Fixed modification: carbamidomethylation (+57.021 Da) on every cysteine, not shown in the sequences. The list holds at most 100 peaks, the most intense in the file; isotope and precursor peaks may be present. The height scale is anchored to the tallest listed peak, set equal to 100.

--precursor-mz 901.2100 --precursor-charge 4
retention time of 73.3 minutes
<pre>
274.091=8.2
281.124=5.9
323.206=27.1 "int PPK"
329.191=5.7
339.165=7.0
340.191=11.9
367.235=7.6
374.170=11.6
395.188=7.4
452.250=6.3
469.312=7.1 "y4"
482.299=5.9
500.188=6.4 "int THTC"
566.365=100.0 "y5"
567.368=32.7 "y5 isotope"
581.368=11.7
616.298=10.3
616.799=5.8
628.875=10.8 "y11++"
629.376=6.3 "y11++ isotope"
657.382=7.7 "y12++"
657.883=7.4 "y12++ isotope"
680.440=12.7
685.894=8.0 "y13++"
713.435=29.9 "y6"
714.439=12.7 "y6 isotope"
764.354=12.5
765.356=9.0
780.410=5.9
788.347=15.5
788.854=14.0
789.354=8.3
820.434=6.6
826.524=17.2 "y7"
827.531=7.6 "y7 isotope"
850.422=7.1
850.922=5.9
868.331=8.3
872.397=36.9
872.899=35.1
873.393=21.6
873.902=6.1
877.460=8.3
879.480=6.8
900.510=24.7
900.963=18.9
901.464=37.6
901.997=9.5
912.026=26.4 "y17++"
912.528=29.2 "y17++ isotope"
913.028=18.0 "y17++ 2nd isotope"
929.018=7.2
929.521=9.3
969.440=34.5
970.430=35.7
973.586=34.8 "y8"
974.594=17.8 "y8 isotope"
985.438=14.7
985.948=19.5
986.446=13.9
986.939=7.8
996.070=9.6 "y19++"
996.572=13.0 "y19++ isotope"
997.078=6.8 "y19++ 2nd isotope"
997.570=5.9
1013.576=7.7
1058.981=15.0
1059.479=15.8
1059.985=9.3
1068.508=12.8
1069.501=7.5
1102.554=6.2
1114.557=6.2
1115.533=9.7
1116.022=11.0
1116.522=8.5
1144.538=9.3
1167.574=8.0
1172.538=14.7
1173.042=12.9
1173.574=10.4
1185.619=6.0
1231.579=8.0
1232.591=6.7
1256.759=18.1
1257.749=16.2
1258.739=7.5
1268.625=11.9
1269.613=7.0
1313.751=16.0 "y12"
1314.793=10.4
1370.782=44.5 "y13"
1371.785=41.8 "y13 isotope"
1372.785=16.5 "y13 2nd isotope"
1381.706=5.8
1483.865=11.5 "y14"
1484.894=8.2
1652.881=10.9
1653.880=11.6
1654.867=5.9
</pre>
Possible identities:
* [+42.0106]-PKSCDKTHTCPPCPAPELLGGPSVFLFPPKPK - 90%
PTMs: acetylation on the N-terminus
Molecular formula: C163H253N41O45S3
Precursor error: +4.9 ppm
Matched intensity: 40%
Bond coverage: 11 of 31

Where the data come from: The specimen is from Homo sapiens. The sample: material: serum antibodies; extract: desmoglein affinity-purified (bound) fraction; method: LC-MS/MS, Q Exactive Plus. Fragmentation: HCD.